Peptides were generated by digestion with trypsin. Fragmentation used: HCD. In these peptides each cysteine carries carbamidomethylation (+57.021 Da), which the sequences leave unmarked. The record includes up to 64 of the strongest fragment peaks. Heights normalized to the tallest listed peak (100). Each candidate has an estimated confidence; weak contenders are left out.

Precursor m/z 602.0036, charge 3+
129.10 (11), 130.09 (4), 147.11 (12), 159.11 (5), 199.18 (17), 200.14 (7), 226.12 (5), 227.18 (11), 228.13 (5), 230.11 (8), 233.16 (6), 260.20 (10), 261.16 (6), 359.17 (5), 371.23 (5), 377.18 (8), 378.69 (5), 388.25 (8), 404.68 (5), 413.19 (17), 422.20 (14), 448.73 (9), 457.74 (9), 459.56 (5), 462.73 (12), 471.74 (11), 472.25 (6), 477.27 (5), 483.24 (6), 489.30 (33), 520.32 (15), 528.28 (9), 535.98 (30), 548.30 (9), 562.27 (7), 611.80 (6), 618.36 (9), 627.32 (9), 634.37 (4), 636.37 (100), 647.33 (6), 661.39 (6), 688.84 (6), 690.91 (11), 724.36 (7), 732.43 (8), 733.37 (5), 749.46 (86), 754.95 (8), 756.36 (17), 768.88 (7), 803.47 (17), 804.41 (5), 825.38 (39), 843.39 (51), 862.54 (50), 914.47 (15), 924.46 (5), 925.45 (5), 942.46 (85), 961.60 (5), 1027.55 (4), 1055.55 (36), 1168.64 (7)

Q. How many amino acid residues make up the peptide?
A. The peptide is 15 residues long.

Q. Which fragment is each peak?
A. {"147.11": "y1 +K", "260.20": "y2 +I", "388.25": "y3 +Q", "489.30": "y4 +T", "636.37": "y5 +F", "749.46": "y6 +L", "862.54": "y7 +L", "961.60": "y8 +V", "228.13": "b2 +NL", "627.32": "b5 +RNE", "756.36": "b6 +E", "378.69": "b6^2", "843.39": "b7 +S", "422.20": "b7^2", "942.46": "b8 +V", "471.74": "b8^2", "1055.55": "b9 +L", "528.28": "b9^2", "129.10": "y1-18", "130.09": "y1-17", "371.23": "y3-17", "618.36": "y5-18", "732.43": "y6-17", "825.38": "b7-18", "413.19": "b7-18^2", "924.46": "b8-18", "462.73": "b8-18^2", "200.14": "a2", "914.47": "a8", "1027.55": "a9", "199.18": "int. LL-28", "227.18": "int. LL", "230.11": "int. TQ", "233.16": "int. LF-28", "261.16": "int. LF", "359.17": "int. FTQ-18", "377.18": "int. FTQ"}

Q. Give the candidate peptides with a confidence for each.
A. NLRNEESVLLFTQIK - secure

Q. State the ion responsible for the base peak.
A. Ion y5 is the peak at m/z 636.37: the last 5 residues (FTQIK), charge 1+.

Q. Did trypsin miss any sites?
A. 1 missed: after R3.